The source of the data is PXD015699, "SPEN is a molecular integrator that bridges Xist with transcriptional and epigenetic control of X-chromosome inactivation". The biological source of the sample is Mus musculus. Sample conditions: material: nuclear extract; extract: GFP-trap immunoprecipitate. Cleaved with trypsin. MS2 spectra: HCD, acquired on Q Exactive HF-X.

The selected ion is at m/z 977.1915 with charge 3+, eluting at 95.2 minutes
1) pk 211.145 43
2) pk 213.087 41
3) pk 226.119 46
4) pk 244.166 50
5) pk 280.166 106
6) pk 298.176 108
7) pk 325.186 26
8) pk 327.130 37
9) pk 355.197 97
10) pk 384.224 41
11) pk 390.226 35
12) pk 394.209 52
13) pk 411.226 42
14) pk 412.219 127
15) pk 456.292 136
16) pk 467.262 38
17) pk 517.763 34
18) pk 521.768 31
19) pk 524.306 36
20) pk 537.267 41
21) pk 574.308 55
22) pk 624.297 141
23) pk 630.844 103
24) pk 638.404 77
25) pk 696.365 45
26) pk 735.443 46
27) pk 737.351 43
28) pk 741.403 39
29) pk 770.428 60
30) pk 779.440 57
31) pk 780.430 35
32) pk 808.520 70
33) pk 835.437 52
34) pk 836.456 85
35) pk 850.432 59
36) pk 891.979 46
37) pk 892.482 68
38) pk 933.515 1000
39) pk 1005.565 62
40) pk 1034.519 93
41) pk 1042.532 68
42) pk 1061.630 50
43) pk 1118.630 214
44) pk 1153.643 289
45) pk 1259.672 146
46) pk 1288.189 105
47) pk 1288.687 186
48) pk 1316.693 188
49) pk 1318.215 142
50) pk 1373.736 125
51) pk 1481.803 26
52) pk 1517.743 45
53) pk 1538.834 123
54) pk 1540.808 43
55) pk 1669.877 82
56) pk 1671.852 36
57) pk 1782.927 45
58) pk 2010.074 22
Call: SPLGGPDPAELLLMGSYLGKPGPPEPALR [almost certain, 99%]
PTMs: none
Calculated mass: 2928.5419 Da
Taxon: Mus musculus
Neutral mass: 2928.553 Da
Order not shown by the fragments: S1-L3, P6-D7, P8-L11, S16-L18, G19-K20, P23-E25, P26-R29
Fragment assignments: 933.515 (y9); 1153.643 (y22^2+); 1118.630 (y11); 1316.693 (y26^2+); 1288.687 (y25^2+ 13C); 1259.672 (y24^2+); 624.297 (b7); 456.292 (y4); 412.219 (b5); 1373.736 (b14-H2O); 1538.834 (y15); 298.176 (b3); 280.166 (b3-H2O); 1288.189 (y25^2+); 355.197 (b4); 1034.519 (b11); 836.456 (y8); 1669.877 (y16); 892.482 (y17^2+ 13C); 779.440 (y7); 394.209 (b5-H2O); 835.437 (y16^2+); 891.979 (y17^2+); 1517.743 (b16-H2O); 1782.927 (y17); 211.145 (internal PL); 411.226 (internal PAEL); 537.267 (internal PLGGPD); 384.224 (a5); 213.087 (internal PD); 741.403 (y14^2+); 467.262 (y9^2+); 327.130 (internal GGPD); 524.306 (internal PAELL); 390.226 (y7^2+); 325.186 (internal PLGG); 1481.803 (y14)